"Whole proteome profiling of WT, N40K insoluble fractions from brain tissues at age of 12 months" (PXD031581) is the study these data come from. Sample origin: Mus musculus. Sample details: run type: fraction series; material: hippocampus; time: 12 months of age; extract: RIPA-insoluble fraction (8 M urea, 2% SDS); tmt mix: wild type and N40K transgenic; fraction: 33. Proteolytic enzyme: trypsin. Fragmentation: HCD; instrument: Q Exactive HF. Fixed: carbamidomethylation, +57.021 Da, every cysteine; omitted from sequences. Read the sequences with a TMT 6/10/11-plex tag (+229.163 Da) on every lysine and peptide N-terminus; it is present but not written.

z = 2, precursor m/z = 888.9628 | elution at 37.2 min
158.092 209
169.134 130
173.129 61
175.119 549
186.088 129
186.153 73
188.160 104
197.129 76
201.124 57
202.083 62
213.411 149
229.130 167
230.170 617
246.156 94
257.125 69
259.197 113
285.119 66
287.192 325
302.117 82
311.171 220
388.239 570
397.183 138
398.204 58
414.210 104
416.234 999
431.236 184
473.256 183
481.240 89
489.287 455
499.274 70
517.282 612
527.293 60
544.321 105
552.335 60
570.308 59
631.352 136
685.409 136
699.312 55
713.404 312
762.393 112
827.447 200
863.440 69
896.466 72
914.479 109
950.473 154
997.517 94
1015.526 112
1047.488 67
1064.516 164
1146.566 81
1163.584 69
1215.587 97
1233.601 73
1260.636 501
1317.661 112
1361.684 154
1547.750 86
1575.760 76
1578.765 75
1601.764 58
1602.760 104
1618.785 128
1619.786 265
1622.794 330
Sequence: GETPVNSTMSIGQAR - confident
Modifications: only the fixed ones
Elemental formula: C70[13C]4H126N21[15N]O26S
Intensity explained: 79%
Backbone bonds with an ion: 13 of 14
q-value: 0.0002
Source protein: Guanine nucleotide-binding protein G(I)/G(S)/G(O) subunit gamma-3 (Gng3, P63216)
Protein positions: 3-17
Observed mass: 1775.911 Da
Stretches of unproven order: G12-Q13
Identified fragments: 416.234: b2, 230.170: tag ion, 517.282: b3, 388.239: a2, 175.119: y1, 1260.636: y12, 489.287: a3, 287.192: b1, 713.404: b5, 311.171: int PVN, 158.092: y1-NH3, 827.447: b6, 431.236: y4, 229.130: y2-NH3, 1064.516: y10, 950.473: y9, 1361.684: y13, 631.352: y6, 685.409: a5, 169.134: int PV-CO, 186.088: int GQ, 259.197: a1, 1015.526: b8, 762.393: y7, 914.479: b7, 544.321: y5, 414.210: y4-NH3, 1215.587: b10-H2O, 997.517: b8-H2O, 246.156: y2, 1146.566: b9, 197.129: int PV, 1233.601: b10, 896.466: b7-H2O, 499.274: b3-H2O, 1163.584: y11, 257.125: int GQA, 863.440: y8, 1047.488: y10-NH3, 202.083: int NS, 173.129: int SI-CO, 527.293: y5-NH3, 398.204: int PVNS, 201.124: int SI